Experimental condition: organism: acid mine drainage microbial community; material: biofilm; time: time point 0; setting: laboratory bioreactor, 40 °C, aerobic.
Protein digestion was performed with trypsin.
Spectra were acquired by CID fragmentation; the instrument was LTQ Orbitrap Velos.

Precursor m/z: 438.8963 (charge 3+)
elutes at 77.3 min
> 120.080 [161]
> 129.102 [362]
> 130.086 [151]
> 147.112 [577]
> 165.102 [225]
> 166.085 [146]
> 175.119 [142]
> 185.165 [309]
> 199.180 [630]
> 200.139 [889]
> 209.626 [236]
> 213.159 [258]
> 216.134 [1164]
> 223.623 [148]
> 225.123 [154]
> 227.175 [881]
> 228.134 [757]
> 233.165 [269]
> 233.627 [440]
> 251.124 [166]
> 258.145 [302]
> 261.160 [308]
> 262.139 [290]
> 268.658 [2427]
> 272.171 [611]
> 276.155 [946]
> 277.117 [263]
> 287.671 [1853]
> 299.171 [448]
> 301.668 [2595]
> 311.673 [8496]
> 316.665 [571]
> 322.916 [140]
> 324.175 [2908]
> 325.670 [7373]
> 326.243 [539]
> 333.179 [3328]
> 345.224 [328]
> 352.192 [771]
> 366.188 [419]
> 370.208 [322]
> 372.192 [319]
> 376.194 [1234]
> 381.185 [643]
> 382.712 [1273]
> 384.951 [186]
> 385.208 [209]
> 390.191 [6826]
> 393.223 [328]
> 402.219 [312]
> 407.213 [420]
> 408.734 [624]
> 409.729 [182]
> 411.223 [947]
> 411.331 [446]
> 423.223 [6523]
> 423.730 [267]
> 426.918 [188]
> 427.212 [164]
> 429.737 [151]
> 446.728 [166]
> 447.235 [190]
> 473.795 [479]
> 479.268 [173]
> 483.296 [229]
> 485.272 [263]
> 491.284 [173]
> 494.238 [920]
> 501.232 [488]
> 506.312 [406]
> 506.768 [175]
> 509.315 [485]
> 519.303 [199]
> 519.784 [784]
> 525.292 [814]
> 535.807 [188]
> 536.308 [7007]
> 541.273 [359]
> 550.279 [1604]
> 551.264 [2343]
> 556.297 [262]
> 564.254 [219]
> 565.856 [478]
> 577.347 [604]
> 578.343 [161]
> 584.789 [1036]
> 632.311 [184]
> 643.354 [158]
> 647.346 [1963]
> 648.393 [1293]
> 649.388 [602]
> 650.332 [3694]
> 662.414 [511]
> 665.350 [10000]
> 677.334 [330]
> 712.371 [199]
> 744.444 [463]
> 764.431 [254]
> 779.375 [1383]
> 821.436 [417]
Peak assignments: y1 at 147.112 | y2 at 276.155 | y3 at 423.223 | y4 at 536.308 | y4^2 at 268.658 | y5 at 665.350 | y5^2 at 333.179 | y6^2 at 382.712 | y7 at 821.436 | y7^2 at 411.223 | y9^2 at 550.279 | b2 at 216.134 | b4 at 494.238 | b5 at 551.264 | b6 at 650.332 | b6^2 at 325.670 | b7 at 779.375 | b7^2 at 390.191 | b8^2 at 446.728 | b10^2 at 584.789 | y1-H2O at 129.102 | y1-NH3 at 130.086 | y2-H2O at 258.145 | y5-H2O at 647.346 | y5-H2O^2 at 324.175 | y7-H2O^2 at 402.219 | y9-H2O^2 at 541.273 | b6-H2O^2 at 316.665 | b7-H2O^2 at 381.185 | int(LF-CO) at 233.165 | int(LF) at 261.160 | int(FQ(+0.98)) at 277.117 | int(KFM) at 407.213 | F immonium at 120.080
First choice: SKFMGVELFQ(+0.98)K
ID confidence: almost certain
Other candidates: none close
Modifications: deamidation on Q10 | Formula: C61H95N13O17S | Precursor mass error: -1.4 ppm | Bond coverage: 8 of 10 | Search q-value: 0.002 | Residues whose order the peaks leave open: S1-K2, F3-M4